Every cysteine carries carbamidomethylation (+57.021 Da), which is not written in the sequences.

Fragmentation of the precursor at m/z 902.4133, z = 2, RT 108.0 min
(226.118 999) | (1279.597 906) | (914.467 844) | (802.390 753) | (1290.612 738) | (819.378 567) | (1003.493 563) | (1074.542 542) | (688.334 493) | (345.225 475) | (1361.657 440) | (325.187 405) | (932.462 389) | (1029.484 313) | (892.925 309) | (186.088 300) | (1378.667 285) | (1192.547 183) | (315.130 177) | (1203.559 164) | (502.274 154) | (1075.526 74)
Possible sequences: {"NAEQASEAALMADQQAR": "99%"}
Formula: C71H118N24O29S
Precursor error: -5.4 ppm
Backbone bonds with an ion: 10 of 16
From protein: Methyl-accepting chemotaxis protein McpQ (mcpQ, Q88D09)
Residues: 415-431
Residues the ladder does not order: N1-A2, S6-E7, A12-D13, Q14-R17
Labelled peaks: 186.088 (b_2), 315.130 (b_3), 502.274 (y_4), 688.334 (y_6), 819.378 (y_7), 932.462 (y_8), 1003.493 (y_9), 1074.542 (y_10), 1290.612 (y_12), 1361.657 (y_13)
Likely also present: QAPQVSYDGPGTAADGLR [z=2] - 345.225 (y_3), 914.467 (y_10), 1279.597 (y_13), 1378.667 (y_14)

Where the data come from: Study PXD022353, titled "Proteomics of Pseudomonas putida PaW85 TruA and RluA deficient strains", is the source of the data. Sample origin: Pseudomonas putida KT2440. Recorded for this sample: strain: PaW85 (KT2440 isogenic); material: whole cells; genotype: rluA deletion; medium: M9 glucose + casamino acids; time: mid-log phase. Digestion was done with trypsin. The mass spectrometer used for acquisition was LTQ Orbitrap XL.